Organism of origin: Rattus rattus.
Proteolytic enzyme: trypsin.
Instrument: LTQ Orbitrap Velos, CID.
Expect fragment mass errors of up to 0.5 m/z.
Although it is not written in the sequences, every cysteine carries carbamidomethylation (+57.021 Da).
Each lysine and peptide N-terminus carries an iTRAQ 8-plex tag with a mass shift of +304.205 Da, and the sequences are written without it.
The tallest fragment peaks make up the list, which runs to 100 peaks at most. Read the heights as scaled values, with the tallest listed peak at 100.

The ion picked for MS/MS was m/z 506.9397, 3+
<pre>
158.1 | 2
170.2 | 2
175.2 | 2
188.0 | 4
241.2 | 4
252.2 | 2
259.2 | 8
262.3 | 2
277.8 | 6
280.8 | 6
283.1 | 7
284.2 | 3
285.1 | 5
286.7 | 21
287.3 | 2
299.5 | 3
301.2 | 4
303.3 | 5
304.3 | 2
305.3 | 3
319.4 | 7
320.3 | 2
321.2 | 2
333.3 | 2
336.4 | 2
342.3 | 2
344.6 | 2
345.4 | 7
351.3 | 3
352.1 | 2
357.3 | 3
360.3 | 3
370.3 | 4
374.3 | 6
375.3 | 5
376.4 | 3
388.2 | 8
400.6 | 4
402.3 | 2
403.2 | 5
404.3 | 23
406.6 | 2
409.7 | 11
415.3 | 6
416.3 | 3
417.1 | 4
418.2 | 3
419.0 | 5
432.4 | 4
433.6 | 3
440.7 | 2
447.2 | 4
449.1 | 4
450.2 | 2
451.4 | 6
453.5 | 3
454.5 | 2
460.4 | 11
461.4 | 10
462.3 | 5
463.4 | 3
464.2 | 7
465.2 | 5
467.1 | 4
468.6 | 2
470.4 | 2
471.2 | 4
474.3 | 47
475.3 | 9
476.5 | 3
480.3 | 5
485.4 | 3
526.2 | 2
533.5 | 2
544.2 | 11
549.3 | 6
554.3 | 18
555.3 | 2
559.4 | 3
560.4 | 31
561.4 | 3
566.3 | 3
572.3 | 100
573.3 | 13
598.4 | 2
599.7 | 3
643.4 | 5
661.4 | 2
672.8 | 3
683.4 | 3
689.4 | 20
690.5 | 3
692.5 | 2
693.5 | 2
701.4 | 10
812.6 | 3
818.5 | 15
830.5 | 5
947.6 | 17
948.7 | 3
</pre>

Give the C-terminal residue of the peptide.
It is arginine (R).

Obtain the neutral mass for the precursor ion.
1517.797 Da, which is the difference m/z − 1.00728 multiplied by 3.

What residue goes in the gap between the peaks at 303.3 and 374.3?
The residue matching the gap of 71.0 is alanine (A), residue mass 71.0.

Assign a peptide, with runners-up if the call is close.
VGVEEEPTAQR
Estimated probability: 99%
Other contenders: nothing close

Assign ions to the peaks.
ion	m/z
y(1)	175.2
y(5)²⁺	286.7
y(2)	303.3
y(3)	374.3
b(1)	404.3
b(5)²⁺	409.7
b(6)²⁺	474.3
y(4)	475.3
y(4)+i	476.5
y(8)²⁺	480.3
b(3)	560.4
b(3)+i	561.4
y(5)	572.3
b(4)	689.4
b(4)+i	690.5
y(6)	701.4
b(5)	818.5
y(7)	830.5
b(6)	947.6
b(6)+i	948.7

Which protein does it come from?
Marker of proliferation Ki-67 (Mki67, D4A0Y6, Rattus norvegicus), residues 2612 to 2622.

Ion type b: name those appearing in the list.
b1, b3, b4, b5 and b6.

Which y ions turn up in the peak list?
y1, y2, y3, y4, y5, y6, y7 and y8.